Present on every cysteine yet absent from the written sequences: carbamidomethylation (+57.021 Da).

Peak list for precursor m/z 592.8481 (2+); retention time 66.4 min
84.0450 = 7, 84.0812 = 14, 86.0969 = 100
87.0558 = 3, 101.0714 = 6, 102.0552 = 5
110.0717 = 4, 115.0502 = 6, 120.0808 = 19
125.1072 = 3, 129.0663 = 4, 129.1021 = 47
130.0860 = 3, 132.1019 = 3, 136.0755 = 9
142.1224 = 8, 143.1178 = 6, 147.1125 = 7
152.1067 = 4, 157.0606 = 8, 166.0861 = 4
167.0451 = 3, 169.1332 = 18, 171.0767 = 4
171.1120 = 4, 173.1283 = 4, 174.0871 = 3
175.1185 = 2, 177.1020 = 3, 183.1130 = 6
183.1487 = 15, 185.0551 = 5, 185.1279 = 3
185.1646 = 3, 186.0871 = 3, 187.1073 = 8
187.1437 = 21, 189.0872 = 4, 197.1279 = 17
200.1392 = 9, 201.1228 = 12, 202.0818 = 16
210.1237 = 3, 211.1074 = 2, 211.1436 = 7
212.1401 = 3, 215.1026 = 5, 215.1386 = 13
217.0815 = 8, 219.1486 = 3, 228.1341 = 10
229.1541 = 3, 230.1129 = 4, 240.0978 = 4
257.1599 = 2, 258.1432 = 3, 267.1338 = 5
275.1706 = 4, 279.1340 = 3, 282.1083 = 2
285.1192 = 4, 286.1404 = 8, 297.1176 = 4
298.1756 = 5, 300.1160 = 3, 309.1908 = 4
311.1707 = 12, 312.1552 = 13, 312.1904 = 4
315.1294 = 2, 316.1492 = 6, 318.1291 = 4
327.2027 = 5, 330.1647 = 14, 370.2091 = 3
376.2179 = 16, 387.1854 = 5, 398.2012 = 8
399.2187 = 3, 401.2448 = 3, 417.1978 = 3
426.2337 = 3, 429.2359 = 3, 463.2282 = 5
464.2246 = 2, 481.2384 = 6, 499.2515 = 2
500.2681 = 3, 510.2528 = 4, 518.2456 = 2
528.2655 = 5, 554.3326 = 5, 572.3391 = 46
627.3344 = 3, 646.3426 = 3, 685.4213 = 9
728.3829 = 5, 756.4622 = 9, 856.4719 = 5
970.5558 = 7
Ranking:
1) LTDVAIPVTQK | 99%
Chemical formula: C53H93N13O17
Theoretical neutral mass: 1183.6812 Da
Precursor error: +0.3 ppm
Matched intensity: 51%
Cleavages seen: 8 of 10
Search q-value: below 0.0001
Source protein: Titin isoform X4 (ttn.1, A0AC58GHI6)
Residues: 3069-3079
Precursor neutral mass: 1183.682 Da
Order taken from the database: L1-T2, P7-V8
What each peak is: 84.0450 is Q-NH3 immonium, 84.0812 is K-NH3 immonium, 86.0969 is L/I immonium, 101.0714 is Q immonium, 129.1021 is y1-H2O, 130.0860 is y1-NH3, 147.1125 is y1, 187.1437 is a2, 197.1279 is b2-H2O, 215.1386 is b2, 257.1599 is y2-H2O, 258.1432 is y2-NH3, 275.1706 is y2, 286.1404 is internal DVA, 298.1756 is internal PVT, 312.1552 is b3-H2O, 316.1492 is internal TDV, 330.1647 is b3, 376.2179 is y3, 387.1854 is internal TDVA, 426.2337 is internal PVTQ, 429.2359 is b4, 500.2681 is b5, 554.3326 is y5-H2O, 572.3391 is y5, 685.4213 is y6, 756.4622 is y7, 970.5558 is y9

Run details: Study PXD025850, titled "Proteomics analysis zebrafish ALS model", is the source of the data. The sample was obtained from Danio rerio. Recorded for this sample: material: whole larvae; time: 6 days post fertilization. Proteins were proteolysed with trypsin. Acquisition instrument: Q Exactive.